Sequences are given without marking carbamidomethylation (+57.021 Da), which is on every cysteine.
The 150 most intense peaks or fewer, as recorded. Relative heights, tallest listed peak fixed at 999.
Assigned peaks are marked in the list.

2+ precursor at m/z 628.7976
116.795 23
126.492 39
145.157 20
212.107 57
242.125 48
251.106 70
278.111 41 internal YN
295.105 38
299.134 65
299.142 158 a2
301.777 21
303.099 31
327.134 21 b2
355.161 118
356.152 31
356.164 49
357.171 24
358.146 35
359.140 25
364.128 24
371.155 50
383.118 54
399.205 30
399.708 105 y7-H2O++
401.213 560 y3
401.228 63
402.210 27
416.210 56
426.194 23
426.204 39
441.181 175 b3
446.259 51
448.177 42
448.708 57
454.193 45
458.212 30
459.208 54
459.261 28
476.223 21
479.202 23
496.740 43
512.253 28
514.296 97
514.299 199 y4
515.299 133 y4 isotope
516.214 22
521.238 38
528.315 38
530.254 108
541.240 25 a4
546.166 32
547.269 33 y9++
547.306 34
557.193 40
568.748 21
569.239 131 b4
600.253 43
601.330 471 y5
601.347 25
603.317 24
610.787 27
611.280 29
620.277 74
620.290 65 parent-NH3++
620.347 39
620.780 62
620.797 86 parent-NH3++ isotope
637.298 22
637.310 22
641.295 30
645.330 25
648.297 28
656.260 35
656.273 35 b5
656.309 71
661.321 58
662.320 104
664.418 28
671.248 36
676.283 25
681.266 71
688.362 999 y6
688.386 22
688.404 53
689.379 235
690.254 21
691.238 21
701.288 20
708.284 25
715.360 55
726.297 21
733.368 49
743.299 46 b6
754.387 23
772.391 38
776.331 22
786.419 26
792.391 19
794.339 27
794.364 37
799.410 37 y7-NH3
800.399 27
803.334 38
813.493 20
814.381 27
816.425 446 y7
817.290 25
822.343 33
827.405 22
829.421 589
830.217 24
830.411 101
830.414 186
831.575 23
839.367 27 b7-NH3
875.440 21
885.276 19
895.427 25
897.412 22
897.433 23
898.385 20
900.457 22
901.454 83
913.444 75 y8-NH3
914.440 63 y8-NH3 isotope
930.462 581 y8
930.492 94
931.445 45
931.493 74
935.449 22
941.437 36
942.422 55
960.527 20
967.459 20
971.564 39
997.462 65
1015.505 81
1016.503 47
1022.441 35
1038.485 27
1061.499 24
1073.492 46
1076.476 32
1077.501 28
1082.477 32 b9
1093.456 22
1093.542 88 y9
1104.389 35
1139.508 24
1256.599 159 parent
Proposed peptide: YYNQSSIPER (99%)
PTMs: none; Chemical formula: C55H81N15O19; Mass error: -2.1 ppm; Matched intensity: 46%; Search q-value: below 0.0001; Taxon: Chryseobacterium nematophagum; Neutral mass: 1255.581 Da; Order not shown by the fragments: P8-E9

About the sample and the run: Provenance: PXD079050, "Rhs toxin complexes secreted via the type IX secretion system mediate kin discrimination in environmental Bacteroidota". Biological source: Chryseobacterium nematophagum. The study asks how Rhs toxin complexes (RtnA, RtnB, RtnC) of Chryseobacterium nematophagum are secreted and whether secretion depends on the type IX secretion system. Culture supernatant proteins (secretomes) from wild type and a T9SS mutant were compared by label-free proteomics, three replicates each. Proteolytic enzyme: trypsin. Data were collected on timsTOF HT.